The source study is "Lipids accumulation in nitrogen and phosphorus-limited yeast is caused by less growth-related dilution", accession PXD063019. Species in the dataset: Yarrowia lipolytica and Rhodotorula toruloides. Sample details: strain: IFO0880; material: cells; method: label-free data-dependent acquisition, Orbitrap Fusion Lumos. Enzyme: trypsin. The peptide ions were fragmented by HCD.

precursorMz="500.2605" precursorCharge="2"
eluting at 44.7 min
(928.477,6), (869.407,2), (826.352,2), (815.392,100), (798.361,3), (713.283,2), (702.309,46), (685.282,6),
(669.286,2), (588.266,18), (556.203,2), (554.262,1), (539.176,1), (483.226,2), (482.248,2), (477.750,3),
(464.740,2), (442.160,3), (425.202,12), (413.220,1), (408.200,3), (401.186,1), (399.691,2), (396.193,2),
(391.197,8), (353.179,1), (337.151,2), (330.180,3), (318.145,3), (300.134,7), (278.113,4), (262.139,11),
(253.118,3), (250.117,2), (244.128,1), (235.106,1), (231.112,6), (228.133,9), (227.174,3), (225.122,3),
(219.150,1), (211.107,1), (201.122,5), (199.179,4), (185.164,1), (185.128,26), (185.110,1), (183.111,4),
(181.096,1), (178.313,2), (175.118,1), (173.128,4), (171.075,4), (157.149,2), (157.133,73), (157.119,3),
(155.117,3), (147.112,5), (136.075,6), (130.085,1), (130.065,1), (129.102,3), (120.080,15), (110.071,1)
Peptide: ALLNYYDK (confidence 99%)
Modifications: none | Chemical formula: C47H70N10O14 | Calculated mass: 998.5073 Da | Precursor mass error: -0.8 ppm | Backbone bonds with an ion: 7 of 7 | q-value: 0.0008 | Order not shown by the fragments: none
Identified fragments: y1 +K (147.112), y2 +D (262.139), y3 +Y (425.202), y4 +Y (588.266), y5 +N (702.309), y6 +L (815.392), y6 2+ (408.200), y7 +L (928.477), y7 2+ (464.740), b2 +AL (185.128), y1-H2O (129.102), y1-NH3 (130.085), y2-H2O (244.128), y5-NH3 (685.282), y6-NH3 (798.361), y6-NH3 2+ (399.691), a2 (157.133), int(LL-CO) (199.179), int(LL) (227.174), int(LN) (228.133), int(NY-CO) (250.117), int(NY) (278.113), int(LNY) (391.197), int(YYD) (442.160), int(LNYY) (554.262), int(NYYD) (556.203), immonium Y (136.075)